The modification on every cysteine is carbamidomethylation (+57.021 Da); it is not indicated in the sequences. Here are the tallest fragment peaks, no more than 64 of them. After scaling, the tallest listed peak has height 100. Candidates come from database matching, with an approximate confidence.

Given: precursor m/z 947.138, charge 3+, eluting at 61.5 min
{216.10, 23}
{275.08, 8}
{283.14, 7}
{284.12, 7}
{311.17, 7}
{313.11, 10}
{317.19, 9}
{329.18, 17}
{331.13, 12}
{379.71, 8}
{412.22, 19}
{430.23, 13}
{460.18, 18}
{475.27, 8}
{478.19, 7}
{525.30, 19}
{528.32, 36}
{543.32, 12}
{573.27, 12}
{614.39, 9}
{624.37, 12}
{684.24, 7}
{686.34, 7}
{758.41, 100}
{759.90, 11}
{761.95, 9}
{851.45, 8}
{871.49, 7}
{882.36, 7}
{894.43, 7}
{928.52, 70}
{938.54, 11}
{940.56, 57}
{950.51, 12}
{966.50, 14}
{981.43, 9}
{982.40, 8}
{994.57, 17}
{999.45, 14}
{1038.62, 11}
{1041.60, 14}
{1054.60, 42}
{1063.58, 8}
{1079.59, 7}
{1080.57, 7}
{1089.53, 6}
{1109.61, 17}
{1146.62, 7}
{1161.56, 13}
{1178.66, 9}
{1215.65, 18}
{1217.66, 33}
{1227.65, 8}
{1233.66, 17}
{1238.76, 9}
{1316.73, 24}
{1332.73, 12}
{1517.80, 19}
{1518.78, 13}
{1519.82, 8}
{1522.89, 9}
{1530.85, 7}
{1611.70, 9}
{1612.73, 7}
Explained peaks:
* 284.12 = int. GPE
* 379.71 = y7++
* 475.27 = y4
* 684.24 = b7-H2O
* 758.41 = y7
* 871.49 = y8
* 928.52 = y9
* 982.40 = b10-H2O
* 1041.60 = y10
Assignment: (pyro)-QTTDGDTAQVGPEISEWLGIPSVSNVR (uncertain, 60%)
Precursor neutral mass: 2838.392 Da

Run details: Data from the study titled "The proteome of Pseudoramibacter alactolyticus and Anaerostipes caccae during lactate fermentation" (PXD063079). Organisms in this study: Anaerostipes caccae and Pseudoramibacter alactolyticus. Sample conditions: material: cells; time: mid-exponential phase. The protease used was trypsin. Peptides were fragmented with HCD and the spectra were recorded on Q Exactive.